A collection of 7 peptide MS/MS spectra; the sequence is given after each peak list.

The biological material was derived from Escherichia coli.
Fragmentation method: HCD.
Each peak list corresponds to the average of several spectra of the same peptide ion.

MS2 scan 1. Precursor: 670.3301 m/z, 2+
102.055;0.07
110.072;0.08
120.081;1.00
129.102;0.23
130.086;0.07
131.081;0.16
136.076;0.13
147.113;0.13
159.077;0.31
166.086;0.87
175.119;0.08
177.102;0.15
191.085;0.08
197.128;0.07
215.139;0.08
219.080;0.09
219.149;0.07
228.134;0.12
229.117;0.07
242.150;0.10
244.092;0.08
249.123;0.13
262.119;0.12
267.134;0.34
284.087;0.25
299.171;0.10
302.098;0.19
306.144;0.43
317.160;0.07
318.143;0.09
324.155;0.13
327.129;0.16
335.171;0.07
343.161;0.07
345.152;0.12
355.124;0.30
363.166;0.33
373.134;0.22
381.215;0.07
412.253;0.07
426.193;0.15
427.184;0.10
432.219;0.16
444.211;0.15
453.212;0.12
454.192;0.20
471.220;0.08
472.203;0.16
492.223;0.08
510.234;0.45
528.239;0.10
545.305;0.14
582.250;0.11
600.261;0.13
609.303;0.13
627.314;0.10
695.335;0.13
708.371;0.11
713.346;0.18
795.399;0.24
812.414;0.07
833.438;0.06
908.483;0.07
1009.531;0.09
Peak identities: {"y1 +F": 166.086, "y2 +T": 267.134, "y3 +G": 324.155, "y4 +F": 471.220, "y5 +G": 528.239, "y6 +V": 627.314, "b3 +EGD": 302.098, "b4 +A": 373.134, "b5 +V": 472.203, "b6 +Q": 600.261, "b7 +L": 713.346, "b8 +V": 812.414, "y2-H2O": 249.123, "y3-H2O": 306.144, "y4-H2O": 453.212, "y5-H2O": 510.234, "y6-H2O": 609.303, "b3-H2O": 284.087, "b4-H2O": 355.124, "b5-H2O": 454.192, "b6-H2O": 582.250, "b7-H2O": 695.335, "a1": 102.055, "a2": 159.077, "a5": 444.211, "internal VQ": 228.134, "internal QL": 242.150, "internal GDA": 244.092, "internal GFG": 262.119, "internal AVQ": 299.171, "internal GDAV": 343.161, "internal GFGT": 363.166, "internal AVQL": 412.253, "Imm-F": 120.081}
Sequence: EGDAVQLVGFGTF - 99%

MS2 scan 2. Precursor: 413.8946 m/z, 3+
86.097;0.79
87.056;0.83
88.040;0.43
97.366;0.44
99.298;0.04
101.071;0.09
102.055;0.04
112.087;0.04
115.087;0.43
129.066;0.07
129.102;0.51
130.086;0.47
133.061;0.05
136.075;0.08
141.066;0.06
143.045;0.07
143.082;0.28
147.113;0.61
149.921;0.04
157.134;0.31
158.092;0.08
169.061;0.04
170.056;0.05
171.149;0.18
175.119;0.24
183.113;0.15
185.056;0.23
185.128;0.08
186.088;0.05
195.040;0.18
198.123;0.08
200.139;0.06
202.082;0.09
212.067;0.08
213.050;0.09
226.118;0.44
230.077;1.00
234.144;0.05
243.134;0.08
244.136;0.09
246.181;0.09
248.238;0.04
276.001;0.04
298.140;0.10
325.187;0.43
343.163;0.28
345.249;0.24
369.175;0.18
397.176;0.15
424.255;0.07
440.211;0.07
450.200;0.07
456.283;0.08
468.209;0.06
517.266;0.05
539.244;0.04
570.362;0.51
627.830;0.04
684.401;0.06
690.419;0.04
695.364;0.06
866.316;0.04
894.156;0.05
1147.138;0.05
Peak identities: {"y1 +K": 147.113, "y2 +V": 246.181, "y3 +V": 345.249, "y5 +PQ": 570.362, "y6 +N": 684.401, "b2 +DN": 230.077, "b3 +L": 343.163, "y1-H2O": 129.102, "y1-NH3": 130.086, "y4-NH3": 456.283, "b2-H2O": 212.067, "b2-NH3": 213.050, "b4-NH3": 397.176, "b5-NH3": 468.209, "b6-NH3": 539.244, "a1": 88.040, "a2": 202.082, "internal AA-CO": 115.087, "internal AA": 143.082, "internal LA-CO": 157.134, "internal AN-CO": 158.092, "internal LA": 185.128, "internal AN": 186.088, "internal PQ-CO": 198.123, "internal PQ": 226.118, "internal PQV": 325.187, "internal PQVV": 424.255, "Imm-L/I": 86.097, "Imm-N": 87.056, "Imm-Q": 101.071}
Sequence: DNLAAANPQVVK - 99%

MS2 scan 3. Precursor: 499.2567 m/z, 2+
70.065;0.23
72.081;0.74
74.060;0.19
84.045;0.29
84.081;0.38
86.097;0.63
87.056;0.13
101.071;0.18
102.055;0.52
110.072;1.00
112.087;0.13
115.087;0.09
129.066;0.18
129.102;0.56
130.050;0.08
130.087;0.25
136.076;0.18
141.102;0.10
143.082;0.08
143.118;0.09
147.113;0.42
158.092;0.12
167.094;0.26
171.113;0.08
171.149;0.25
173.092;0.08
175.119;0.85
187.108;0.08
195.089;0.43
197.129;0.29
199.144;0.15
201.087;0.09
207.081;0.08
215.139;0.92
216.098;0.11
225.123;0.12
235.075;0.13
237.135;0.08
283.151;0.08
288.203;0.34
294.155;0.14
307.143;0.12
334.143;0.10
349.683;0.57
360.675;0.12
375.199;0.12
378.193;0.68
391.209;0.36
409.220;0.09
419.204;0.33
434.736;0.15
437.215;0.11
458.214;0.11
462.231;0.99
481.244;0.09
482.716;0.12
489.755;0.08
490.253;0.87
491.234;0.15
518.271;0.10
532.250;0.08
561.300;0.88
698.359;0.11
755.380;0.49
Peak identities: {"y1 +R": 175.119, "y3 +AE": 375.199, "y4 +S": 462.231, "y5 +V": 561.300, "y6 +H": 698.359, "y6²⁺": 349.683, "y7 +G": 755.380, "y7²⁺": 378.193, "y8²⁺ +I": 434.736, "b4": 437.215, "y1-NH3": 158.092, "b2-H2O": 225.123, "b4-H2O": 419.204, "b5-H2O": 518.271, "a1": 102.055, "a2": 215.139, "a4": 409.220, "prec-H2O²⁺": 490.253, "internal IG-CO": 143.118, "internal GH-CO": 167.094, "internal IG": 171.113, "internal AE-CO": 173.092, "internal VS": 187.108, "internal GH": 195.089, "internal AE": 201.087, "internal HV": 237.135, "internal GHV": 294.155, "Imm-V": 72.081, "Imm-E-H2O": 84.045, "Imm-L/I": 86.097, "Imm-H": 110.072, "Imm-R-NH3": 112.087}
Sequence: EIGHVSAER - 99%

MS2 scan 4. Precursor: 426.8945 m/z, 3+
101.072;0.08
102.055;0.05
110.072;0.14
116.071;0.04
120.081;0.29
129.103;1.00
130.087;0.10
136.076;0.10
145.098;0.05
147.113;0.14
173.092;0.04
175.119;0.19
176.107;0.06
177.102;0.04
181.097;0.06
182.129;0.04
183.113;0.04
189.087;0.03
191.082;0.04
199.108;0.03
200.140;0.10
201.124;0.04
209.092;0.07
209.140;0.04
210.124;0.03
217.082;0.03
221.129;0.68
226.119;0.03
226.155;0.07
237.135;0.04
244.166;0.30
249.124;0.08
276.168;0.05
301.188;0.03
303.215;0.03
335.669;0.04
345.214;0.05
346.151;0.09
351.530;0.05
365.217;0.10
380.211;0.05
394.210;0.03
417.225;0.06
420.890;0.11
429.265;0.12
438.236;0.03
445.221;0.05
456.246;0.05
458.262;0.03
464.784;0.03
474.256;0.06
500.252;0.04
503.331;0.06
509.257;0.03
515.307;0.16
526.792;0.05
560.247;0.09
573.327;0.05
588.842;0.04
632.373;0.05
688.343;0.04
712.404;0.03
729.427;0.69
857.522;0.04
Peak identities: {"y1 +K": 147.113, "y2 +P": 244.166, "y3 +T": 345.214, "y4 +E": 474.256, "y5 +V": 573.327, "y8²⁺ +VDK": 458.262, "y9²⁺ +H": 526.792, "y9³⁺": 351.530, "y1-H2O": 129.103, "y1-NH3": 130.087, "y2-H2O": 226.155, "y4-H2O": 456.246, "b2-H2O": 209.092, "b3-H2O": 346.151, "b4-H2O": 445.221, "b5-H2O": 560.247, "b6-H2O": 688.343, "b7-H2O²⁺": 394.210, "b9-H2O²⁺": 509.257, "a1": 102.055, "a2": 199.108, "prec-H2O³⁺": 420.890, "Imm-H": 110.072}
Sequence: EPHVDKVETPK - 99%

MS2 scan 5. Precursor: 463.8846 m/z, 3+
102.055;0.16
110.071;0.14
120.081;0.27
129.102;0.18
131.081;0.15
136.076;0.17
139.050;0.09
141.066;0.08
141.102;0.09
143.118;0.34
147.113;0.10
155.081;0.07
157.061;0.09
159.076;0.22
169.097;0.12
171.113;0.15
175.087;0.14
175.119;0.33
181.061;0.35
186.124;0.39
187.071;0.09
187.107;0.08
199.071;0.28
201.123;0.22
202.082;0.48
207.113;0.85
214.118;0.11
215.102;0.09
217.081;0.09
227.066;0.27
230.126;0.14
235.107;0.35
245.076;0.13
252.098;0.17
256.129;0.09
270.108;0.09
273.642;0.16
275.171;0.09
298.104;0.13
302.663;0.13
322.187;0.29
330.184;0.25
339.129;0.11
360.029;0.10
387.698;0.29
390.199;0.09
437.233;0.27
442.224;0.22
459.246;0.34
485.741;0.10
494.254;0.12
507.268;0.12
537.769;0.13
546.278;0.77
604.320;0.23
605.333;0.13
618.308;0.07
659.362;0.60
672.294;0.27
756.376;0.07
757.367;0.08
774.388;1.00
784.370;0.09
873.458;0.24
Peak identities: {"y1 +R": 175.119, "y2 +F": 322.187, "y3 +H": 459.246, "y3²⁺": 230.126, "y4 +S": 546.278, "y4²⁺": 273.642, "y5 +L": 659.362, "y5²⁺": 330.184, "y6 +D": 774.388, "y6²⁺": 387.698, "y7 +V": 873.458, "y7²⁺": 437.233, "y8²⁺ +N": 494.254, "y9²⁺ +S": 537.769, "b2 +ED": 245.076, "y3-NH3": 442.224, "y6-H2O": 756.376, "y6-NH3": 757.367, "y8-NH3²⁺": 485.741, "b2-H2O": 227.066, "b3-H2O": 298.104, "a1": 102.055, "a2": 217.081, "internal AS-CO": 131.081, "internal AS-H2O": 141.066, "internal AS": 159.076, "internal NV-CO": 186.124, "internal DA": 187.071, "internal VD-CO": 187.107, "internal LS": 201.123, "internal SN": 202.082, "internal NV": 214.118, "internal VD": 215.102, "Imm-H": 110.071, "Imm-F": 120.081}
Sequence: EDASNVDLSHFR - 99%

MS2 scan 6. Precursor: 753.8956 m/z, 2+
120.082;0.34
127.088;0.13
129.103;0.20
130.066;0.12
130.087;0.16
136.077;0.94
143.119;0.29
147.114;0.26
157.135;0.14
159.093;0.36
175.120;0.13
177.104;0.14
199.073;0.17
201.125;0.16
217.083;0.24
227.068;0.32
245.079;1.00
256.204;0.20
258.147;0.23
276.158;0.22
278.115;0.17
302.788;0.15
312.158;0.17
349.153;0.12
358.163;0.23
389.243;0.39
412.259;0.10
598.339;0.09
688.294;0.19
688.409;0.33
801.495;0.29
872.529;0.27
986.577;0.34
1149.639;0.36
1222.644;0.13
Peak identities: {"y1 +K": 147.114, "y2 +E": 276.158, "y3 +L": 389.243, "y5 +LW": 688.409, "y6 +L": 801.495, "y7 +A": 872.529, "y8 +N": 986.577, "y9 +Y": 1149.639, "b2 +ED": 245.079, "b3 +I": 358.163, "y1-H2O": 129.103, "y1-NH3": 130.087, "y2-H2O": 258.147, "b2-H2O": 227.068, "b6-H2O": 688.294, "a2": 217.083, "internal YN": 278.115, "internal YNA": 349.153, "internal NALL": 412.259, "Imm-Y": 136.077, "Imm-W": 159.093}
Sequence: EDIYNALLWLEK - 99%

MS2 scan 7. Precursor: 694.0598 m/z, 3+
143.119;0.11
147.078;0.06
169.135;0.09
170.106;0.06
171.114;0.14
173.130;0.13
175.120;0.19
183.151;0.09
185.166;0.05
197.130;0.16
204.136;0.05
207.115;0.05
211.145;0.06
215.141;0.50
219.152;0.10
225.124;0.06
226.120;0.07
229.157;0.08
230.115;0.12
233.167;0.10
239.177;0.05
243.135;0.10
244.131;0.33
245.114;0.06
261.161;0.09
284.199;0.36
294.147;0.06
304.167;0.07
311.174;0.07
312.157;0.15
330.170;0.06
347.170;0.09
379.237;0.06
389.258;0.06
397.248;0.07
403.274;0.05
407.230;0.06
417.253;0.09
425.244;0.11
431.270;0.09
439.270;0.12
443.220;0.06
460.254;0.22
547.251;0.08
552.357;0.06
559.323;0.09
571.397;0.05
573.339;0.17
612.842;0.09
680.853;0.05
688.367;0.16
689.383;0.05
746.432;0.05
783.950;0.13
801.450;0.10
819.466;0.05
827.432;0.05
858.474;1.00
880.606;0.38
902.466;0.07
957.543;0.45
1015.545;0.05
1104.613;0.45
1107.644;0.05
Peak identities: {"y2 +AG": 147.078, "y5 +KAN": 460.254, "y6 +V": 559.323, "y9 +DDI": 902.466, "y10 +I": 1015.545, "y15²⁺": 783.950, "y16²⁺ +A": 819.466, "b2 +EI": 243.135, "b3 +S": 330.170, "b2-H2O": 225.124, "b3-H2O": 312.157, "b4-H2O": 425.244, "a2": 215.141, "internal PVN": 311.174, "internal PVNK": 439.270, "internal DDIV": 443.220, "internal PVNKL": 552.357}
Sequence: EISLAPVNKLIDDIVKANAG - 90%